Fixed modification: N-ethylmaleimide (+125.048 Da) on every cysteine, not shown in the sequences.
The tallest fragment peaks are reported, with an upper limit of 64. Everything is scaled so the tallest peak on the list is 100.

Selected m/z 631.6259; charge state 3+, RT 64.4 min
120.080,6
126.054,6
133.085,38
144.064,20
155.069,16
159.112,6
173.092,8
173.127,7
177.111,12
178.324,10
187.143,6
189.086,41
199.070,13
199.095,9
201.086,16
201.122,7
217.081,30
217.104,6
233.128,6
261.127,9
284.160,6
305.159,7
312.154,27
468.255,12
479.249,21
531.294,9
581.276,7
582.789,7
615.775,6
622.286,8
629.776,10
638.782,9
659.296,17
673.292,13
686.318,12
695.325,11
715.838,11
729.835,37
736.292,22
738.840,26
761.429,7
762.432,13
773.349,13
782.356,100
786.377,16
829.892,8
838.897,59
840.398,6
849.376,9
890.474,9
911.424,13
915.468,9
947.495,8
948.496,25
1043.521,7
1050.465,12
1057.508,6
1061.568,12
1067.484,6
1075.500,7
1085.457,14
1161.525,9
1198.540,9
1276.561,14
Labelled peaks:
479.249: y4
840.398: y7 +HSH
1161.525: y10 +SYA
1276.561: y11 +D
638.782: y11^2+
695.325: y12^2+ +L
738.840: y13^2+ +S
782.356: y14^2+ +S
838.897: y15^2+ +L
217.081: b2 +DT
201.122: y2-H2O
629.776: y11-H2O^2+
686.318: y12-H2O^2+
729.835: y13-H2O^2+
773.349: y14-H2O^2+
829.892: y15-H2O^2+
199.070: b2-H2O
312.154: b3-H2O
189.086: a2
Candidate: DTLSSLDSYAHSHPYLS (99%)
Modified residues: none | Theoretical neutral mass: 1891.8588 Da | Matched intensity: 48% | Specificity: one end was not made by the enzyme | Order not fixed by the main ion series: D1-T2, S8-A10, H11-H13, P14-S17

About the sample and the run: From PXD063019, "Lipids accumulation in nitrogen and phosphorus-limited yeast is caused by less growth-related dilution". The study's record names Yarrowia lipolytica and Rhodotorula toruloides. The sample: strain: IFO0880; material: cells; method: label-free data-dependent acquisition, Orbitrap Fusion Lumos. Cleavage enzyme: trypsin. Frag. method: HCD.